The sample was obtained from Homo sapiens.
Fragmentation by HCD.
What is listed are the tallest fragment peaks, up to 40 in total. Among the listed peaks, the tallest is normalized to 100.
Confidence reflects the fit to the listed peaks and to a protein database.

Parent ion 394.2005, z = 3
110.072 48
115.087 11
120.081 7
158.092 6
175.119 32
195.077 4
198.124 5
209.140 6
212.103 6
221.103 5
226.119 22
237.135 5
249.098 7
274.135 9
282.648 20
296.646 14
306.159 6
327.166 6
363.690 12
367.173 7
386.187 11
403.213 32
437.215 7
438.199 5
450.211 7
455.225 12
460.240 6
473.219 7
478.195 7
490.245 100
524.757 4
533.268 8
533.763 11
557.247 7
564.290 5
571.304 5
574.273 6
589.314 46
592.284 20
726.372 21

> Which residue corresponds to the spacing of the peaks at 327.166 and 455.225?
The gap is 128.059, which matches glutamine (Q), residue mass 128.059.

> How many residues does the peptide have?
Number of residues: 10.

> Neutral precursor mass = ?
Applying (m/z − 1.00728) × 3 yields 1179.580 Da.

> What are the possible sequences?
PQTQHVSPMR (prob. 0.99)

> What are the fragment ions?
175.119 (y1), 306.159 (y2), 403.213 (y3), 490.245 (y4), 589.314 (y5), 726.372 (y6), 363.690 (y6²⁺), 226.119 (b2), 327.166 (b3), 455.225 (b4), 592.284 (b5), 296.646 (b5²⁺), 158.092 (y1-NH3), 386.187 (y3-NH3), 473.219 (y4-NH3), 571.304 (y5-H2O), 533.268 (y9-H2O²⁺), 533.763 (y9-NH3²⁺), 437.215 (b4-H2O), 438.199 (b4-NH3), 574.273 (b5-H2O), 198.124 (a2), 564.290 (a5), 209.140 (internal HV-CO), 237.135 (internal HV), 367.173 (internal TQH), 110.072 (H immonium)